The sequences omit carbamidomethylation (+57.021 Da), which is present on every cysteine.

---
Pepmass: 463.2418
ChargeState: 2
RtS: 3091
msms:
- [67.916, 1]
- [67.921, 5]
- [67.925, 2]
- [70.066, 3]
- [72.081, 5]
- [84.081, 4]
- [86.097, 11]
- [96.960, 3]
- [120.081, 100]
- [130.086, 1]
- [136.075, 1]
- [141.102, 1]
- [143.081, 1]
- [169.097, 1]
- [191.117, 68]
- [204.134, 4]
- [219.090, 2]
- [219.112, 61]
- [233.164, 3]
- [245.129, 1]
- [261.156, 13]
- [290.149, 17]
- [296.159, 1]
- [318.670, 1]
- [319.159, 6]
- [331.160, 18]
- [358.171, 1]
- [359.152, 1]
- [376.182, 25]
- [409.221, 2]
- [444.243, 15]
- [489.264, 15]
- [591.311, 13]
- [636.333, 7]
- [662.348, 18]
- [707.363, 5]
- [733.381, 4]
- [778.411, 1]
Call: FDILFNR(cit) [75%]; alternatively FDILFN(deam)R [10%]
Positional isomers that this scan does not fully resolve.
Observed mass: 924.469 Da
Marked peaks for the leading candidate: 86.097 imm. L/I; 120.081 imm. F; 290.149 y2; 358.171 b3-H2O; 376.182 b3; 489.264 b4; 636.333 b5; 778.411 y6

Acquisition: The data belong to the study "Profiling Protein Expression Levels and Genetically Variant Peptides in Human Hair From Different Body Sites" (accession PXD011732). The sample material stems from Homo sapiens. The peptides come from proteins digested with trypsin. Instrument used: Q Exactive. Fragmentation used: HCD.